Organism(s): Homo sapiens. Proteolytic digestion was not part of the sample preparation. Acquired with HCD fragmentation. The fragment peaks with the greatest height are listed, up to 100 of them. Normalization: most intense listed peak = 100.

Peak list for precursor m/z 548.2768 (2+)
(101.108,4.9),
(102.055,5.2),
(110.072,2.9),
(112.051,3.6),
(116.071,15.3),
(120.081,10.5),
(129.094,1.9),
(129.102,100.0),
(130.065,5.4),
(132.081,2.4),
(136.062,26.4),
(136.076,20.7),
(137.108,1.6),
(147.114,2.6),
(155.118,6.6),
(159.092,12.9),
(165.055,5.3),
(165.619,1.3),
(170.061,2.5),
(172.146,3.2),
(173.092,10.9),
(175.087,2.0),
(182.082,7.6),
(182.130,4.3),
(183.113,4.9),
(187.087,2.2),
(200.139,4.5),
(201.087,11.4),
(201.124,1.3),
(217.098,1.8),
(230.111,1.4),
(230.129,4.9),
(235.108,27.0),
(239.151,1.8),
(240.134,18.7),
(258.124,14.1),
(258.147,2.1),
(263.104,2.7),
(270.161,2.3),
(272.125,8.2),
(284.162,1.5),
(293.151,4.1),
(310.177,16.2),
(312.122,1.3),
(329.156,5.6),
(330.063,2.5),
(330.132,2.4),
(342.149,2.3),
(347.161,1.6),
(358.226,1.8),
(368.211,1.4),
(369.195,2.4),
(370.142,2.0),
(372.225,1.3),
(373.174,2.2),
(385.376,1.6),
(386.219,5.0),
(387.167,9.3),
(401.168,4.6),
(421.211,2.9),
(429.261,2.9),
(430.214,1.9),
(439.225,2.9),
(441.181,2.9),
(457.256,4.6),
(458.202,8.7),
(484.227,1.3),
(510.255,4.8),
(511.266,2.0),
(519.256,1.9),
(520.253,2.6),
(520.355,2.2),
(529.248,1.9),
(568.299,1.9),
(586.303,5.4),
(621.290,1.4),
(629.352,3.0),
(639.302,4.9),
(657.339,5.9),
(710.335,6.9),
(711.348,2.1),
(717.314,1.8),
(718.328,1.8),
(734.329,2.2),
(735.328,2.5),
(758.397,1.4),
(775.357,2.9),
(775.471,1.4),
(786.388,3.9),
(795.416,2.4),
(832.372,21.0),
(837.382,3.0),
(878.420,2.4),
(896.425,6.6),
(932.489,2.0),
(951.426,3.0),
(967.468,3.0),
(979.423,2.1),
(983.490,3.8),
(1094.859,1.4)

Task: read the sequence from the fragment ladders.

Converting the precursor at m/z 548.2768 (2+) to neutral mass gives 1094.539 Da.

y series from the C-terminal end, starting value H2O + H+ (19.018):
y1 182.082: +163.064 = Y
y2 310.177: +128.095 = K
y3 439.225: +129.048 = E
y4 510.255: +71.030 = A
y5 639.302: +129.047 = E
y6 710.335: +71.033 = A
y7 896.425: +186.090 = W
y8 967.468: +71.043 = A
Last y -> MH+ (whole peptide): 128.08 = K

The b-ion series, read from the N-terminus, with a start of 1.007 (one proton):
b2 200.139: +199.132 = tentatively A + K, order unknown
b3 386.219: +186.080 = W
b4 457.256: +71.037 = A
b5 586.303: +129.047 = E
b6 657.339: +71.036 = A
b7 786.388: +129.049 = E
Interval from the last b ion to the full peptide (MH+ less H2O): 291.15 = tentatively K + Y, order unknown

The spectrum is assigned to KAWAEAEKY, calculated mass 1094.540 Da.

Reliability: confident
Peak annotations:
y1	182.08
y2	310.18
y3	439.23
y4	510.26
y5	639.30
y6	710.34
y7	896.43
y8	967.47
y8++	484.23
b2	200.14
b3	386.22
b4	457.26
b5	586.30
b6	657.34
b7	786.39
y2-NH3	293.15
y3-H2O	421.21
y5-H2O	621.29
y6-NH3++	347.16
y7-H2O	878.42
b2-H2O	182.13
b2-NH3	183.11
b3-H2O	368.21
b3-NH3	369.20
a1	101.11
a2	172.15
a3	358.23
a4	429.26
internal-AEA	272.13
internal-EAE-H2O	312.12
internal-EAE	330.13
internal-WAE	387.17
internal-AEAE	401.17
internal-AWAE	458.20
imm(E)	102.06
imm(Y)	136.08
imm(W)	159.09